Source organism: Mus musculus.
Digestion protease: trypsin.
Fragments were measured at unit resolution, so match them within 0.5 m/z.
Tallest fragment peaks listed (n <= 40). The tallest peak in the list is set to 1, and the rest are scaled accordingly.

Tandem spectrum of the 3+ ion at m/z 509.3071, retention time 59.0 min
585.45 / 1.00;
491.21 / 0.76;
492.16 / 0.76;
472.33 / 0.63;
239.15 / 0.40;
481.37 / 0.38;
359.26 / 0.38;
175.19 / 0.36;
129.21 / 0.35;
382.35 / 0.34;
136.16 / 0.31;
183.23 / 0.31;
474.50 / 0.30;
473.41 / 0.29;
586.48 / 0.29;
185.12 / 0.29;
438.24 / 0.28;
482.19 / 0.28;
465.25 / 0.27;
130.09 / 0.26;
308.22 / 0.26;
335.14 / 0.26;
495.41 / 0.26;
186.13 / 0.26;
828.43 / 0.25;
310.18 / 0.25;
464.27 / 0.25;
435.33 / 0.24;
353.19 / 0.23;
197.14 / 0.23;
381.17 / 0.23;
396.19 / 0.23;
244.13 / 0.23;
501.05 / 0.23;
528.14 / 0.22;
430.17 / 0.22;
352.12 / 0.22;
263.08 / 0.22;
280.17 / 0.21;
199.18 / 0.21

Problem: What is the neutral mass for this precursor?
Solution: Taking the proton mass 1.00728 off the m/z and then multiplying by 3 gives 1524.899 Da.

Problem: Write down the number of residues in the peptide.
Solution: Number of residues: 15.

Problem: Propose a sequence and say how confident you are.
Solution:
1) SGVGKVGDQILLAIR (confidence 99%)

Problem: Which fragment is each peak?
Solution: [(175.19, "y1"), (359.26, "y3"), (472.33, "y4"), (585.45, "y5"), (244.13, "b3"), (828.43, "b9"), (528.14, "b11++"), (586.48, "y5 isotope")]

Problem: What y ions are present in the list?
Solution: y1, y3, y4 and y5.

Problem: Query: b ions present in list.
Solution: b3, b9 and b11.

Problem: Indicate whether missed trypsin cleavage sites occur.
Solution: Number missed: 1, directly after K5.

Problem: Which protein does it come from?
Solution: Large ribosomal subunit protein uL14m (Mrpl14, Q9D1I6), residues 64 to 78.